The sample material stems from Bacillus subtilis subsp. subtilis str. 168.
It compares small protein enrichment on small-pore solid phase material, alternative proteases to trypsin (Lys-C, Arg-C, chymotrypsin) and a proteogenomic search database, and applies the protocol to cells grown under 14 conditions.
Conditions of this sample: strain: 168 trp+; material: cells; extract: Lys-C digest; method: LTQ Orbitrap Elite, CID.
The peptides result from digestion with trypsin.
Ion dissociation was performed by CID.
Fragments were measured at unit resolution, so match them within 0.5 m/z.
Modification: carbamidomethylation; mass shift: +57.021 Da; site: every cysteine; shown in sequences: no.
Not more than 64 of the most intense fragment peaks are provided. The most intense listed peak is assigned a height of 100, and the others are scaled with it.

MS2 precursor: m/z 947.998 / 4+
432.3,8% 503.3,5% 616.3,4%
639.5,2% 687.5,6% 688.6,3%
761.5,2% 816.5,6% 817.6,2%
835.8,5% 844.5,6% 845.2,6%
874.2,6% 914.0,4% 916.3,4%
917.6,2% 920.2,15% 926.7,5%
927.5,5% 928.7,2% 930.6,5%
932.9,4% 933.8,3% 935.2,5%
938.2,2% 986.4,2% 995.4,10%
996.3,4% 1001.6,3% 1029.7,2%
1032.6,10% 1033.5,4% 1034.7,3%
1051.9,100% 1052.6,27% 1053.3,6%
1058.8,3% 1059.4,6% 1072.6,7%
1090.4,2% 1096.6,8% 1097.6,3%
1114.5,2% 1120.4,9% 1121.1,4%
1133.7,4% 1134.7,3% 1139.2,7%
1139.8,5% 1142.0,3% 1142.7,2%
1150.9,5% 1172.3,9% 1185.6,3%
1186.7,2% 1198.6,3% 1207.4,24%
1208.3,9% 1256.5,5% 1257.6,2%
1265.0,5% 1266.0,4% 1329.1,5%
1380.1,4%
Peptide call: unidentified
Neutral mass: 3787.963 Da